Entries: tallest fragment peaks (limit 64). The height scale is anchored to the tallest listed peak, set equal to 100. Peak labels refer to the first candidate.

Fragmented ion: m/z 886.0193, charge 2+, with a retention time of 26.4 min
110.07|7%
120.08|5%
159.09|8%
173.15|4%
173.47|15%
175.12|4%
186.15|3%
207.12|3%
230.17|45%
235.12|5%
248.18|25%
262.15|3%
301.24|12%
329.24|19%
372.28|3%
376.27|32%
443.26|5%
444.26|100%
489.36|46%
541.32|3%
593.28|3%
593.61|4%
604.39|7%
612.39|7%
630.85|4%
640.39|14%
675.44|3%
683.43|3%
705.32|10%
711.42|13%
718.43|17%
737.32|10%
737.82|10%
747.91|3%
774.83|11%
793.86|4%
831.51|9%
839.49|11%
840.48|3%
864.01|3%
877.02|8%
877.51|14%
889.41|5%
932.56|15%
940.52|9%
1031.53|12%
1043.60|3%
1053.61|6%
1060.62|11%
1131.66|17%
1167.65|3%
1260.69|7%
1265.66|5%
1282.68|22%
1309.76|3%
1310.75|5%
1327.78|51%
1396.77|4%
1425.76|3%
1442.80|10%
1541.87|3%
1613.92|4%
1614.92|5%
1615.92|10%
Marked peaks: 376.27 = y1+ +K(tmt), 489.36 = y2+ +I, 604.39 = y3+ +D, 718.43 = y4+ +N, 831.51 = y5+ +I, 932.56 = y6+ +T, 1060.62 = y7+ +Q, 1131.66 = y8+ +A, 1327.78 = y10+ +PV, 1442.80 = y11+ +D, 329.24 = b1+ +(tmt)-V, 444.26 = b2+ +D, 541.32 = b3+ +P, 640.39 = b4+ +V, 711.42 = b5+ +A, 940.52 = b7+ +QT, 1053.61 = b8+ +I, 1167.65 = b9+ +N, 1282.68 = b10+ +D, 1043.60 = y7-NH3+, 1309.76 = y10-H2O+, 1310.75 = y10-NH3+, 1425.76 = y11-NH3+, 1265.66 = b10-NH3+, 301.24 = a1+, 612.39 = a4+, 683.43 = a5+, 877.02 = precursor-H2O++, 877.51 = precursor-NH3++, 230.17 = cleaved tag
Matches: {"(tmt)-VDPVAQTINDIK(tmt)": 0.99}
Formula: C73[13C]8H137N17[15N]2O24 | Matched intensity: 70% | Bonds covered: 11 of 11 | Protein: 26S proteasome regulatory subunit-like protein (CTHT_0016490, G0S2A0) | Position in protein: 78-89 | Species: Chaetomium thermophilum | Stretches of unproven order: none

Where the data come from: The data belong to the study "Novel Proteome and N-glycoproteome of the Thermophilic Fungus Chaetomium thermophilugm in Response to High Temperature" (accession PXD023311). Origin (species): Thermochaetoides thermophila. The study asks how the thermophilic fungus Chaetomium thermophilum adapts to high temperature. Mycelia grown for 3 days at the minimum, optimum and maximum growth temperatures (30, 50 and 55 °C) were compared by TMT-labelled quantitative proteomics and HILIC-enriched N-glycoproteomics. Sample details: strain: CGMCC 3.17990; material: mycelium; medium: CCM medium; time: 3 days growth; temperature: 30, 50 and 55 °C mixed in one TMT set; fraction: 2. Protein digestion was performed with trypsin. Spectra from Q Exactive Plus, fragmentation method HCD.